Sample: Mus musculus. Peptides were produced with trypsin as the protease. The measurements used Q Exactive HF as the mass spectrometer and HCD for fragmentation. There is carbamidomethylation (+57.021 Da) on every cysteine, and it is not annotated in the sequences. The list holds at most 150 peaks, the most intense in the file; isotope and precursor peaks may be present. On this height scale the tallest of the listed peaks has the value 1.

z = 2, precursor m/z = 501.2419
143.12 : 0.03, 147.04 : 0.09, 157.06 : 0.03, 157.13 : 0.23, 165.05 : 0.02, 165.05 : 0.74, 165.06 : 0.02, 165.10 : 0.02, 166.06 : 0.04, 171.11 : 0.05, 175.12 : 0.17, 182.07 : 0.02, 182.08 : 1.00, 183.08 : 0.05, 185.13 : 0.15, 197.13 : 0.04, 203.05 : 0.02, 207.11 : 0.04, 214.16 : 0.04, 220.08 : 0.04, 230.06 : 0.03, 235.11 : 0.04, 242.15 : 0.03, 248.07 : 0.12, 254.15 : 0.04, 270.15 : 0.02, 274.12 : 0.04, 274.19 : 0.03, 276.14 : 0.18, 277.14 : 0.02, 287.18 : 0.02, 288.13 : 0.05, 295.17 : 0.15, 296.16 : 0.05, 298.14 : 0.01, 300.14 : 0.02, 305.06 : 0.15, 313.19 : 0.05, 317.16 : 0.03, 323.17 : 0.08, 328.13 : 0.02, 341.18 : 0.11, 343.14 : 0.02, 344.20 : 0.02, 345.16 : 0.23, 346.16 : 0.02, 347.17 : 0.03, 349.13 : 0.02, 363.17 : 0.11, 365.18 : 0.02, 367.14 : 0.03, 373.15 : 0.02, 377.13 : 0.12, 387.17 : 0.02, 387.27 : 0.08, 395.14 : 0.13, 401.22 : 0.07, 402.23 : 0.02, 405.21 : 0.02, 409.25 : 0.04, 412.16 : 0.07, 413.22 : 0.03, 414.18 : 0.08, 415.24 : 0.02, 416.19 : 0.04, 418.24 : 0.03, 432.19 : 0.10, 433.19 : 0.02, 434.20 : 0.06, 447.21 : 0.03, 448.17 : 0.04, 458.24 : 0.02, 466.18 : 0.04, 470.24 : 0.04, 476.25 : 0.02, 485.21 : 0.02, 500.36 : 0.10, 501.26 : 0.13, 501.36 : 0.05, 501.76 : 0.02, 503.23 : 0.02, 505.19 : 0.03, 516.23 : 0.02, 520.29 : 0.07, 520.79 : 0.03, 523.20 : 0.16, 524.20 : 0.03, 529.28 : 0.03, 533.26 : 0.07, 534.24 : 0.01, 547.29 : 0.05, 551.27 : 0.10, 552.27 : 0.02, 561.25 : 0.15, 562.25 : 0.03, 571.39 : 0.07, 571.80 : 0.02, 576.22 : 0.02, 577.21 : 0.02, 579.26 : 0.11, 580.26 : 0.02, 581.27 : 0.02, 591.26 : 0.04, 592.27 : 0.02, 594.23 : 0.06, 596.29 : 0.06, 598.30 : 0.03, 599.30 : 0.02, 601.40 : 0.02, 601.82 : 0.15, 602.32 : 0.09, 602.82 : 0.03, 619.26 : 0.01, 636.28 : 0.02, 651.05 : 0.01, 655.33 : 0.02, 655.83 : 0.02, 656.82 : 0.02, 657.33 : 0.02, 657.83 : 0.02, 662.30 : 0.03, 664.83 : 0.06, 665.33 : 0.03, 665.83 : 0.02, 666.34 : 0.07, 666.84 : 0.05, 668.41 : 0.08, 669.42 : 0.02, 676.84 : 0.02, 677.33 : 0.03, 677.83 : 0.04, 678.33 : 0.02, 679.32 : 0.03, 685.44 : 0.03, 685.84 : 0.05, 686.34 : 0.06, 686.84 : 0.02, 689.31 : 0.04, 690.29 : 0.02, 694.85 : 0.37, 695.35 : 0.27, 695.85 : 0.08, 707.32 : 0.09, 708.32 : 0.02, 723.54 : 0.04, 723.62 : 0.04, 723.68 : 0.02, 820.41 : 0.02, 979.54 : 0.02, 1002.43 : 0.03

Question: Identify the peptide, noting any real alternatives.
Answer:
* ALCSFQIY (prob. 0.99)

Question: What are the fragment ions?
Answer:
a2 157.13
y1 182.08
y1 13C 183.08
b2 185.13
y2 295.17
a3 317.16
b3 345.16
b3 13C 346.16
int(SFQ) 363.17
int(CSF-18) 377.13
int(CSF) 395.14
y3-18 405.21
b4-18 414.18
b4 432.19
b4 13C 433.19
int(SFQI) 476.25
int(CSFQ) 523.20
int(CSFQ) 13C 524.20
a5 551.27
a5 13C 552.27
b5-18 561.25
b5-18 13C 562.25
b5 579.26
b5 13C 580.26
a6 679.32
b6-18 689.31
b6-17 690.29
b6 707.32
b6 13C 708.32
b7 820.41

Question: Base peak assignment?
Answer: m/z 182.08 corresponds to y1, i.e. the last residue (Y), charge 1+.